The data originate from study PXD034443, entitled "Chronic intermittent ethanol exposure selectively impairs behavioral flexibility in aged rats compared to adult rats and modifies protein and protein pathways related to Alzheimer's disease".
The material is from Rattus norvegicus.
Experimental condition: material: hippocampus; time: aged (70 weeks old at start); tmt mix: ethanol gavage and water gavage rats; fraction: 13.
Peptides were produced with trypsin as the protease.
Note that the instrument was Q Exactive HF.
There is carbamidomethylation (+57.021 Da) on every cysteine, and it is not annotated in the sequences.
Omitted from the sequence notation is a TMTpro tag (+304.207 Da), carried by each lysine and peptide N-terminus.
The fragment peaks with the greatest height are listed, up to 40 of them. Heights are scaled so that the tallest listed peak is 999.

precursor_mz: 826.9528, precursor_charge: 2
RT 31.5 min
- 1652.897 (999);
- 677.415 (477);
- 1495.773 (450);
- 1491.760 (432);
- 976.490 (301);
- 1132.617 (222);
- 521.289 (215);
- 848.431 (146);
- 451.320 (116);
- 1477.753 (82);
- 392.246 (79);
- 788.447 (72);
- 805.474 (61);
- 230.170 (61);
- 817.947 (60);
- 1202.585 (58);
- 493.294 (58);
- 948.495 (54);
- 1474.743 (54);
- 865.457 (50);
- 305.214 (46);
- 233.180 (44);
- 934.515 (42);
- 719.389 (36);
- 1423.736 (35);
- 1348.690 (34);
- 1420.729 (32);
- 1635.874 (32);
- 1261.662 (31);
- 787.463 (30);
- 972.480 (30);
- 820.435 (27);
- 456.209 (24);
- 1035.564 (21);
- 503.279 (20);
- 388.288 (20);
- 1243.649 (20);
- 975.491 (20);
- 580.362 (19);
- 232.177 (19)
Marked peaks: 451.320 = y1 +K; 580.362 = y2 +E; 677.415 = y3 +P; 805.474 = y4 +Q; 934.515 = y5 +E; 1035.564 = y6 +T; 1132.617 = y7 +P; 1261.662 = y8 +E; 392.246 = b1 +S; 521.289 = b2 +E; 719.389 = b4 +PT; 848.431 = b5 +E; 976.490 = b6 +Q; 1202.585 = b8 +PE; 787.463 = y4-H2O; 788.447 = y4-NH3; 1243.649 = y8-H2O; 503.279 = b2-H2O; 493.294 = a2; 820.435 = a5; 948.495 = a6; 817.947 = parent-H2O++; 1652.897 = parent; 456.209 = internal-PTEQ; 305.214 = whole tag
Best candidate: SEPTEQPEK
Conf.: 0.99
Formula: C59[13C]14H119N13[15N]4O25 | Calculated mass: 1651.8914 Da | Explained intensity: 70% | Bond coverage: 8 of 8 | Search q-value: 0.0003 | Protein: Atlastin-1 (Atl1, Q6PST4) | Organism: Rattus norvegicus